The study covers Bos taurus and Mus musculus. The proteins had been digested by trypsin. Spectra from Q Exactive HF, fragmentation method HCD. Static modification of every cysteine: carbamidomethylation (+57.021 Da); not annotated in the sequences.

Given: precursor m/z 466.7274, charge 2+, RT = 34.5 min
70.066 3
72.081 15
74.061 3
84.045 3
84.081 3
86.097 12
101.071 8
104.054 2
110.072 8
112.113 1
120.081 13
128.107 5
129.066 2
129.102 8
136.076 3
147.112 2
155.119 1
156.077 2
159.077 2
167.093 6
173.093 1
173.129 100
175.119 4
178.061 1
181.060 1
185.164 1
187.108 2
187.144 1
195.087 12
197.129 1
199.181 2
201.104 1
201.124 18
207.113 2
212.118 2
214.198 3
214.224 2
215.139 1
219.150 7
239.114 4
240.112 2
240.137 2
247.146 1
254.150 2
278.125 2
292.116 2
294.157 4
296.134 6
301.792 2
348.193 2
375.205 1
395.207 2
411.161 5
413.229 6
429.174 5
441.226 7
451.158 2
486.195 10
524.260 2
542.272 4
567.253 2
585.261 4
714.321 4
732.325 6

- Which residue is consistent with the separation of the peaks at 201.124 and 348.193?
  Measured gap 147.069 versus residue mass 147.068: a match to phenylalanine (F).

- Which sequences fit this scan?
  TVFVGHTGD, high

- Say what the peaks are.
  173.129  a2
201.124  b2
72.081  imm. V
120.081  imm. F
195.087  GH internal
486.195  y5
110.072  imm. H
219.150  VF-CO internal
441.226  FVGH internal
296.134  GHT internal
732.325  y7
167.093  GH-CO internal
429.174  y4
411.161  y4-H2O
294.157  VGH internal
239.114  HT internal
585.261  y6
714.321  y7-H2O
74.061  a1
395.207  VGHT internal
278.125  GHT-H2O internal
348.193  b3
567.253  y6-H2O
292.116  y3
159.077  TG internal
247.146  VF internal

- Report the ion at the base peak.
  Peak m/z 173.129 -> a2: the first 2 residues (TV), charge 1+, minus CO.

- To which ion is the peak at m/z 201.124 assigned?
  It is b2 at m/z 201.124: the first 2 residues (TV), charge 1+.